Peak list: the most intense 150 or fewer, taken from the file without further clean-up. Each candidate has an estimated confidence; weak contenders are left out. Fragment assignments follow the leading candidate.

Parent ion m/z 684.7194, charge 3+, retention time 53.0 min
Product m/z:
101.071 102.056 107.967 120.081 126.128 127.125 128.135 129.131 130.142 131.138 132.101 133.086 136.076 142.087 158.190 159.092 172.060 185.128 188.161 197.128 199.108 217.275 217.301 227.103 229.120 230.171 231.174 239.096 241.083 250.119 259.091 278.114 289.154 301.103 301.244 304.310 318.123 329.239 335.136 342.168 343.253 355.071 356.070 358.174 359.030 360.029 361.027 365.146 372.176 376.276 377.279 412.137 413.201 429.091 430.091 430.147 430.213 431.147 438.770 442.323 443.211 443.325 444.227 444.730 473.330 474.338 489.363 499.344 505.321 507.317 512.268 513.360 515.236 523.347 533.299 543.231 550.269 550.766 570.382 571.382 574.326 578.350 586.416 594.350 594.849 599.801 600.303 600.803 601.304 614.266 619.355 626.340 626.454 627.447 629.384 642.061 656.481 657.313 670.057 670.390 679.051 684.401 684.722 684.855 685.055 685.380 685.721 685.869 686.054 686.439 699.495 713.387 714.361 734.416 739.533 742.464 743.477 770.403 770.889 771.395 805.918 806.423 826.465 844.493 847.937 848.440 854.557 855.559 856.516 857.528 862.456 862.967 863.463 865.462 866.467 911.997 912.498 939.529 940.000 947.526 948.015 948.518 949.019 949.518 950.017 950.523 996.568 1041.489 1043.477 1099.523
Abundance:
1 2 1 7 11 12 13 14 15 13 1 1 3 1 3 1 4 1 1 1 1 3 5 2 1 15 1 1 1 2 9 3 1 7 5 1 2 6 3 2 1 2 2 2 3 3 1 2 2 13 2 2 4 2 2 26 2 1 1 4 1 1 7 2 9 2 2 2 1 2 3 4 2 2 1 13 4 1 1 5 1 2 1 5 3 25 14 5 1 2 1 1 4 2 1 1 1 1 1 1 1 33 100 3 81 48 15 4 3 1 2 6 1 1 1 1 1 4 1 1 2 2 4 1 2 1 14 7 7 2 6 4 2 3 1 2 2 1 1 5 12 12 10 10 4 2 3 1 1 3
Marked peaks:
ion	m/z
y1 +K(+229.16)	376.276
y2 +E	505.321
y4 +TQ	734.416
y5 +M	865.462
y7 +PD(+21.98)	1099.523
y7^2+	550.269
y8^2+ +V	599.801
y9^2+ +D	657.313
y11^2+ +LL	770.403
y12^2+ +A	805.918
y13^2+ +L	862.456
b1 +(+229.16)-V	329.239
b2 +L	442.323
b3 +A	513.360
b4 +L	626.454
b5 +L	739.533
b6 +D	854.557
a1	301.244
precursor^3+	684.722
immonium Q	101.071
immonium E	102.056
tag ion	230.171
reporter ion	126.128
reporter ion	127.125
reporter ion	128.135
reporter ion	129.131
reporter ion	130.142
reporter ion	131.138
tag ion iso1	231.174
y1 iso1	377.279
b2 iso1	443.325
y8^2+ iso1	600.303
y8^2+ iso2	600.803
y8^2+ iso3	601.304
precursor^3+ iso1	685.055
y12^2+ iso1	806.423
b6 iso1	855.559
y5 iso1	866.467
Candidate: (+229.16)-VLALLDVPDMTQEK(+229.16) + a sodium ion in place of a proton (+21.982 Da) (site open) [good]
Measured neutral mass: 2051.136 Da

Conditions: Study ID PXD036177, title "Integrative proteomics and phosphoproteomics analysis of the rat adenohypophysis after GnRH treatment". The sample is from Rattus norvegicus. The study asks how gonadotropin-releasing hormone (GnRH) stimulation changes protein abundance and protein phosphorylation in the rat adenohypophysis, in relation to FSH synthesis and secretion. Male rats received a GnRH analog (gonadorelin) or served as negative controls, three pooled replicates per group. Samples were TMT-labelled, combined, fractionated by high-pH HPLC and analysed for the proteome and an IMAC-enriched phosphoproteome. Sample details: material: adenohypophysis; multiplexed conditions: negative control and GnRH (gonadorelin) treated. For digestion, trypsin was used. Instrument = Q Exactive HF; fragmentation = HCD.